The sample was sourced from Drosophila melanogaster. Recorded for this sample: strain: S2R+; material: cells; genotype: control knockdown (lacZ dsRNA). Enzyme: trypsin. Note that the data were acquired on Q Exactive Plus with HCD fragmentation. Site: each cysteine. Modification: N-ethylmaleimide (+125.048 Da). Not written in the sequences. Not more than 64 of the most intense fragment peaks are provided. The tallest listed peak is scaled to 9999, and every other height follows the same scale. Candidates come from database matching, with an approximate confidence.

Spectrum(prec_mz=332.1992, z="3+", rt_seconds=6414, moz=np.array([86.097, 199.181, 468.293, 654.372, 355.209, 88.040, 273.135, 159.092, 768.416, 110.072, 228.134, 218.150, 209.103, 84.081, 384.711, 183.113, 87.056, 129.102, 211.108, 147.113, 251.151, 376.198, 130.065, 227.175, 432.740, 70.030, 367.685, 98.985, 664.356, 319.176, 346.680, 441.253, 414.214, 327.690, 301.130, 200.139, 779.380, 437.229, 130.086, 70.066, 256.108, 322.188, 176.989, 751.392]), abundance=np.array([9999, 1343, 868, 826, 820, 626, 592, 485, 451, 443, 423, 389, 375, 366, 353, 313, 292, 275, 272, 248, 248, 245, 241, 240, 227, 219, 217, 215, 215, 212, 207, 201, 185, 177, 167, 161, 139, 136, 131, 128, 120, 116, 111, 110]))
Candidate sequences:
  LLNWIHAK - secure
Molecular formula: C48H75N13O10 | Source protein: Filamin-A (cher, Q9VEN1) | Location: 145-152 | Organism: Drosophila melanogaster | Precursor neutral mass: 993.576 Da
Assigned peaks: K-NH3 immonium at 84.08; L/I immonium at 86.10; N immonium at 87.06; H immonium at 110.07; y1-H2O at 129.10; y1-NH3 at 130.09; y1 at 147.11; W immonium at 159.09; a2 at 199.18; y2-H2O at 200.14; internal HA at 209.10; y2 at 218.15; b2 at 227.18; internal LN at 228.13; internal IH at 251.15; internal NW-CO at 273.14; internal NW at 301.13; y5-NH3^2+ at 319.18; internal IHA at 322.19; y5^2+ at 327.69; y3 at 355.21; y6-NH3^2+ at 376.20; y6^2+ at 384.71; internal LNW at 414.21; y7-NH3^2+ at 432.74; internal WIH at 437.23; y7^2+ at 441.25; y4 at 468.29; y5 at 654.37; y6-NH3 at 751.39; y6 at 768.42